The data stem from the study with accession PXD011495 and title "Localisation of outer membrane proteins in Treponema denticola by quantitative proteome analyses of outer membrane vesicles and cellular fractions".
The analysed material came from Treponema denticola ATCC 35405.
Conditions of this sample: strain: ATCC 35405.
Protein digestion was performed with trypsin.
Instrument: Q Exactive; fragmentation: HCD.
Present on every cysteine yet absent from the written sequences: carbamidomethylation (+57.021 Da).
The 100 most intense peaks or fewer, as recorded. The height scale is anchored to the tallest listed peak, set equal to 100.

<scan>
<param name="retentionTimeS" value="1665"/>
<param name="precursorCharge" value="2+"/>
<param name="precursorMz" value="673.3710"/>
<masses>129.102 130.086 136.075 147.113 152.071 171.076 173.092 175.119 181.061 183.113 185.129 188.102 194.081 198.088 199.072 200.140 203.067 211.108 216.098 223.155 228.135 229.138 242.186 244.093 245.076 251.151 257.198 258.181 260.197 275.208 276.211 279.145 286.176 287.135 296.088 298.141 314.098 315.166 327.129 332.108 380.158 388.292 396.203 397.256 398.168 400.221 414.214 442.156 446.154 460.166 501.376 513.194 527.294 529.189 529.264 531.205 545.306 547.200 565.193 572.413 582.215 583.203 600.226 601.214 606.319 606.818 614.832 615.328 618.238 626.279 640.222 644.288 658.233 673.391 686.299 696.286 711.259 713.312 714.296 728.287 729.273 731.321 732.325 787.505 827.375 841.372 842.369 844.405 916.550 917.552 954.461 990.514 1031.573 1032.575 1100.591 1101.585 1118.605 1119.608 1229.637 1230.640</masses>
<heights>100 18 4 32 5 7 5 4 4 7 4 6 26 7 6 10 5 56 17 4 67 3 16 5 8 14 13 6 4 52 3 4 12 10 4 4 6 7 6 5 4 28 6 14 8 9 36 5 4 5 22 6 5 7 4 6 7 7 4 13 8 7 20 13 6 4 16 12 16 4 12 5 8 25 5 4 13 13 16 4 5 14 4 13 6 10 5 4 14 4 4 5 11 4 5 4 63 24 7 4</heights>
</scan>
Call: VQSDENTALIKK (prob. 99%)
PTMs: none; Error: +1.9 ppm; Intensity explained: 56%; Protein's organism: Treponema denticola; Residues whose order the peaks leave open: V1-Q2, N6-T7
Ion assignments: y1 = 147.113, y2 = 275.208, y3 = 388.292, y4 = 501.376, y5 = 572.413, y7 = 787.505, y8 = 916.550, y9 = 1031.573, y10 = 1118.605, b2 = 228.135, b3 = 315.166, y1-H2O = 129.102, y1-NH3 = 130.086, y2-H2O = 257.198, y2-NH3 = 258.181, y10-H2O = 1100.591, y11-NH3 = 1229.637, y11-H2O(2+) = 614.832, b2-NH3 = 211.108, b3-NH3 = 298.141, a2 = 200.140, internal TAL = 286.176, internal NTA = 287.135, internal SDE-H2O = 314.098, internal SDE = 332.108, internal NTAL = 400.221, internal SDEN = 446.154, internal QSDE = 460.166, b2 isotope = 229.138, y2 isotope = 276.211, y11-H2O(2+) isotope = 615.328, y8 isotope = 917.552, y9 isotope = 1032.575, y10-H2O isotope = 1101.585, y10 isotope = 1119.608, y11-NH3 isotope = 1230.640